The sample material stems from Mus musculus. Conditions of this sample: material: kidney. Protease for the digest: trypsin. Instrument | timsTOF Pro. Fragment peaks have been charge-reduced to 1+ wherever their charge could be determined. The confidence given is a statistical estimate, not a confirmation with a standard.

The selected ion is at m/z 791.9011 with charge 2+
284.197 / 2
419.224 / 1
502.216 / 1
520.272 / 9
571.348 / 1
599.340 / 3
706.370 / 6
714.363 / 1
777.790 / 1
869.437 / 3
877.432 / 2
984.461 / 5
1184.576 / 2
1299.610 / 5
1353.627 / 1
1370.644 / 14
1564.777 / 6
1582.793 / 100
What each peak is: parent 1582.793; y12 1370.644; y5 520.272; y7 706.370; y9 984.461; y11 1299.610; y8 869.437; b5 599.340; y10 1184.576; b7 877.432; b3 284.197; b6 714.363; y4 419.224; y12-NH3 1353.627; a5 571.348; ADK(lac)D internal 502.216
Top hit: IVADK(lac)DYSVTANSK
Match probability: 75%
Observed mass: 1581.788 Da